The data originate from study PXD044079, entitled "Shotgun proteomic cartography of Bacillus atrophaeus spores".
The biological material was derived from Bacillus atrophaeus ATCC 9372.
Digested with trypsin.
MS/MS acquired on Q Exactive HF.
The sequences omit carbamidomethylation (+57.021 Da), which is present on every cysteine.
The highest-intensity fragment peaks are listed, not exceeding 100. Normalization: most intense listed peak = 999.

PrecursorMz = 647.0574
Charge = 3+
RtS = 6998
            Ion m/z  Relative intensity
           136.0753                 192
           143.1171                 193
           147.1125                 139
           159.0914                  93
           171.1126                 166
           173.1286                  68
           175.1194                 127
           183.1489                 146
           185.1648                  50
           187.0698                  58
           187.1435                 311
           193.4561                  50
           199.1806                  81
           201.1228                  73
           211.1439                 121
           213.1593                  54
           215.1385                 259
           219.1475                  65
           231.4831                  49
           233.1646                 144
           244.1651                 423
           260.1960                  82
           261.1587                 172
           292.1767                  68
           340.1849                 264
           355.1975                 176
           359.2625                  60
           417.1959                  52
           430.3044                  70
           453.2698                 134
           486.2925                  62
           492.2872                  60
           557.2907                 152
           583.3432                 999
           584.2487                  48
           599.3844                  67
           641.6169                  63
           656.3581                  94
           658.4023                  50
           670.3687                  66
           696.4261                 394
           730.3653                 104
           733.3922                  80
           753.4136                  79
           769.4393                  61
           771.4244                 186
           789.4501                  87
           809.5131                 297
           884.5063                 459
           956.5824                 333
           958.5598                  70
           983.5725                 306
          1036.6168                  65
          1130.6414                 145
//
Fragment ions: y1 at 147.1125, y2 at 244.1651, y4 at 486.2925, y5 at 583.3432, y5++ at 292.1767, y6 at 696.4261, y7 at 809.5131, y8 at 956.5824, b2 at 215.1385, b7 at 771.4244, b8 at 884.5063, b9 at 983.5725, b9++ at 492.2872, b10 at 1130.6414, y3-H2O at 355.1975, b7-H2O at 753.4136, a2 at 187.1435, LP-CO internal at 183.1489, LV-CO internal at 185.1648, AD internal at 187.0698, LP internal at 211.1439, LV internal at 213.1593, FL-CO internal at 233.1646, FL internal at 261.1587, PLE internal at 340.1849, LPLE internal at 453.2698
First choice: TLLKEADLVFLLPLEPK (confidence 0.99)
Mods: none; Chemical formula: C93H155N19O25; Monoisotopic mass: 1938.1442 Da; Explained intensity: 71%; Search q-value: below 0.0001; From protein: ABC transporter membrane protein (BATR1942_02655, A0ABM5LUI9); Measured neutral mass: 1938.150 Da; Stretches of unproven order: T1-L2, L3-D7, L14-E15